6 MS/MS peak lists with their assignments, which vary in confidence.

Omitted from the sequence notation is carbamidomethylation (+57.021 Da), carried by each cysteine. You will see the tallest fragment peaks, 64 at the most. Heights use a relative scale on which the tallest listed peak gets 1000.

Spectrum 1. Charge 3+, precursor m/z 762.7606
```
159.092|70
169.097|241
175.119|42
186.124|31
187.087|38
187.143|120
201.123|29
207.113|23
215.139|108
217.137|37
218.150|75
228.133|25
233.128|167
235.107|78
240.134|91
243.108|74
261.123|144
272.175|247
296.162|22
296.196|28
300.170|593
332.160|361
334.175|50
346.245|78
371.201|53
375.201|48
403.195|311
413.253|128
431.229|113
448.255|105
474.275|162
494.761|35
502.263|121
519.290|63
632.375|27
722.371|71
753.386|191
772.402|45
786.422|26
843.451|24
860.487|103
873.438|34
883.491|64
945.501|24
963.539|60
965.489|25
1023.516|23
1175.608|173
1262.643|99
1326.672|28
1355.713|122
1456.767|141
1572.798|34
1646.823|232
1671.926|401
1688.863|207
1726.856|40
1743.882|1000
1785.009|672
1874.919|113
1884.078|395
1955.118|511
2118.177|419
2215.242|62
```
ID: APYAVITLENIRDEIIEKAK, 90%
Monoisotopic mass: 2285.2631 Da
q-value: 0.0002
Protein: Multifunctional fusion protein (rpoA, A0A060HJ87)
Fragment annotation:
```
159.092|70 ?
169.097|241 b(2)
175.119|42 ?
186.124|31 ?
187.087|38 ?
187.143|120 internal IT-CO
201.123|29 y(2)-NH3
207.113|23 internal YA-CO
215.139|108 internal IT
217.137|37 ?
218.150|75 y(2)
228.133|25 internal NI
233.128|167 internal PY-CO
235.107|78 internal YA
240.134|91 ?
243.108|74 ?
261.123|144 internal PY
272.175|247 ?
296.162|22 ?
296.196|28 ?
300.170|593 ?
332.160|361 b(3)
334.175|50 internal YAV
346.245|78 y(3)
371.201|53 ?
375.201|48 a(4)
403.195|311 b(4)
413.253|128 ?
431.229|113 internal PYAV
448.255|105 ?
474.275|162 ?
494.761|35 ?
502.263|121 b(5)
519.290|63 ?
632.375|27 ?
722.371|71 ?
753.386|191 ?
772.402|45 ?
786.422|26 ?
843.451|24 ?
860.487|103 ?
873.438|34 ?
883.491|64 ?
945.501|24 ?
963.539|60 ?
965.489|25 ?
1023.516|23 ?
1175.608|173 ?
1262.643|99 ?
1326.672|28 ?
1355.713|122 ?
1456.767|141 b(13)
1572.798|34 ?
1646.823|232 ?
1671.926|401 y(14)
1688.863|207 ?
1726.856|40 ?
1743.882|1000 ?
1785.009|672 y(15)
1874.919|113 ?
1884.078|395 y(16)
1955.118|511 y(17)
2118.177|419 y(18)
2215.242|62 y(19)
```

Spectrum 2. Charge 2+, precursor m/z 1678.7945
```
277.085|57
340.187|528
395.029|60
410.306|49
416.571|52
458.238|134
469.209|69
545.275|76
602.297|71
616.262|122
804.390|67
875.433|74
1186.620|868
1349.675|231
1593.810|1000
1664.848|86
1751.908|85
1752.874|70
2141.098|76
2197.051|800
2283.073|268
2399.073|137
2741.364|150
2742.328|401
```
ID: EM(+15.99)PLEPVFNSPGQYSAPFYPTIATTYTYR, 90%
Monoisotopic mass: 3355.5747 Da
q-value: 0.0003
Protein: Uncharacterized protein (NVIE_1457, A0A060HQ44)
Fragment annotation:
```
277.085|57 b(2)
340.187|528 internal PLE
395.029|60 ?
410.306|49 ?
416.571|52 ?
458.238|134 ?
469.209|69 b(4)-H2O
545.275|76 internal PVFNS
602.297|71 y(4)
616.262|122 b(5)
804.390|67 y(6)
875.433|74 y(7)
1186.620|868 y(10)
1349.675|231 y(11)
1593.810|1000 y(13)
1664.848|86 y(14)
1751.908|85 y(15)
1752.874|70 ?
2141.098|76 ?
2197.051|800 y(19)
2283.073|268 ?
2399.073|137 ?
2741.364|150 y(24)
2742.328|401 ?
```

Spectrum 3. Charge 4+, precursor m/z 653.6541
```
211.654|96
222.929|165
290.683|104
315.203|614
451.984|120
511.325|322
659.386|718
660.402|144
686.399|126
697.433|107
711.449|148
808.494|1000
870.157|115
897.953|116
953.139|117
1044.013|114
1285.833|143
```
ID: FIRIEPPKDLLIVVAVPSIPVPAK, 60%
Fragment annotation:
```
211.654|96 ?
222.929|165 ?
290.683|104 ?
315.203|614 y(3)
451.984|120 ?
511.325|322 y(5)
659.386|718 b(5)
660.402|144 ?
686.399|126 ?
697.433|107 ?
711.449|148 y(7)
808.494|1000 y(8)
870.157|115 ?
897.953|116 ?
953.139|117 ?
1044.013|114 ?
1285.833|143 ?
```

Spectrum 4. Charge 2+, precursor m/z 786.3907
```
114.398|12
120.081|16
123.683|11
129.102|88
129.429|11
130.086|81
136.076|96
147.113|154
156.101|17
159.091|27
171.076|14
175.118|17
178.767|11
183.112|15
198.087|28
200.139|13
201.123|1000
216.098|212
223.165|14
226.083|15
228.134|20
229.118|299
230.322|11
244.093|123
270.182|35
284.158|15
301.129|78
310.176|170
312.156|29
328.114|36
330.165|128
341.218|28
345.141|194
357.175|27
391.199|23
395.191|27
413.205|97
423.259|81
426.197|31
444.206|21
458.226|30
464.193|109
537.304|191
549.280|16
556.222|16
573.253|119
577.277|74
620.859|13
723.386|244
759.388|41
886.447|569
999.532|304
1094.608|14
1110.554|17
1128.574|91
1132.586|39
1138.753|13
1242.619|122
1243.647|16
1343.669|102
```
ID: DITNEIYWNLYK, 99%
Monoisotopic mass: 1570.7668 Da
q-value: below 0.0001
Protein: Large ribosomal subunit protein eL19 (rpl19e, A0A060HKY7)
Fragment annotation:
```
114.398|12 ?
120.081|16 ?
123.683|11 ?
129.102|88 y(1)-H2O
129.429|11 ?
130.086|81 y(1)-NH3
136.076|96 immonium Y
147.113|154 y(1)
156.101|17 ?
159.091|27 immonium W
171.076|14 ?
175.118|17 ?
178.767|11 ?
183.112|15 ?
198.087|28 internal TN-H2O
200.139|13 internal NL-CO
201.123|1000 a(2)
216.098|212 internal TN
223.165|14 ?
226.083|15 internal NE-H2O
228.134|20 internal NL
229.118|299 b(2)
230.322|11 ?
244.093|123 internal NE
270.182|35 ?
284.158|15 ?
301.129|78 internal WN
310.176|170 y(2)
312.156|29 b(3)-H2O
328.114|36 ?
330.165|128 b(3)
341.218|28 ?
345.141|194 internal TNE
357.175|27 internal NEI
391.199|23 internal NLY
395.191|27 ?
413.205|97 ?
423.259|81 y(3)
426.197|31 b(4)-H2O
444.206|21 b(4)
458.226|30 internal ITNE
464.193|109 internal YWN
537.304|191 y(4)
549.280|16 ?
556.222|16 b(5)-NH3
573.253|119 b(5)
577.277|74 internal IYWN
620.859|13 ?
723.386|244 y(5)
759.388|41 ?
886.447|569 y(6)
999.532|304 y(7)
1094.608|14 ?
1110.554|17 y(8)-H2O
1128.574|91 y(8)
1132.586|39 ?
1138.753|13 ?
1242.619|122 y(9)
1243.647|16 ?
1343.669|102 y(10)
```

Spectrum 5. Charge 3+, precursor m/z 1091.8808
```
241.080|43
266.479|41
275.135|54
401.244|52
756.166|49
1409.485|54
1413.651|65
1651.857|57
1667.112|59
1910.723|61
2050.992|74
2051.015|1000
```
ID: QEIQEQTGIPVPPSIKDFMFNGWLDEVR, 60%
Fragment annotation:
```
241.080|43 b(2)-NH3
266.479|41 ?
275.135|54 ?
401.244|52 ?
756.166|49 ?
1409.485|54 ?
1413.651|65 y(11)
1651.857|57 ?
1667.112|59 ?
1910.723|61 ?
2050.992|74 ?
2051.015|1000 y(17)
```

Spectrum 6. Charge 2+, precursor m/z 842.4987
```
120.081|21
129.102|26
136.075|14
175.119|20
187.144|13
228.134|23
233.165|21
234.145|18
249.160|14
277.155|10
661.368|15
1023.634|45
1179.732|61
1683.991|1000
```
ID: YILDRPAVAGVIIGAR, 90%
Monoisotopic mass: 1682.9832 Da
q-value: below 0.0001
Protein: Oxidoreductase, aldo/keto reductase family (NVIE_028260, A0A060HPN4)
Fragment annotation:
```
120.081|21 ?
129.102|26 ?
136.075|14 immonium Y
175.119|20 y(1)
187.144|13 ?
228.134|23 ?
233.165|21 ?
234.145|18 ?
249.160|14 a(2)
277.155|10 b(2)
661.368|15 b(5)
1023.634|45 y(11)
1179.732|61 y(12)
1683.991|1000 p
```

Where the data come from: Source species: Nitrososphaera viennensis EN76. Digestion protease: trypsin. Instrument used: Q Exactive Plus. Fragments with a clear isotope pattern were recalculated as singly charged ions.